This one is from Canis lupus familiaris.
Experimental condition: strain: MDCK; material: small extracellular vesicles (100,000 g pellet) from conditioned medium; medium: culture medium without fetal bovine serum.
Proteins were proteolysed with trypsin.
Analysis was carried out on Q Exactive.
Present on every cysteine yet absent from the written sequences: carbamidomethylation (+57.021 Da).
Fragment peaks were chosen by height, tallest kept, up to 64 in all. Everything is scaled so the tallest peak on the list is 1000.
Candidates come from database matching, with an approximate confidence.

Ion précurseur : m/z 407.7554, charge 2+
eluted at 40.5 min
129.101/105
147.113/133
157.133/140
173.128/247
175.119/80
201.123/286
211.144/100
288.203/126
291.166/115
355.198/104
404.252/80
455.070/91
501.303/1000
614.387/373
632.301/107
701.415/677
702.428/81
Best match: ISLPLGSK, confident
Modifications: none
Chemical formula: C37H67N9O11
Calculated monoisotopic mass: 813.4960 Da
Mass error: +0.3 ppm
Measured neutral mass: 813.496 Da
Explained peaks: 147.11 [y1 +K] | 291.17 [y3 +GS] | 404.25 [y4 +L] | 501.30 [y5 +P] | 614.39 [y6 +L] | 701.42 [y7 +S] | 201.12 [b2 +IS] | 129.10 [y1-18] | 173.13 [a2] | 211.14 [int. LP] | 355.20 [int. PLGS]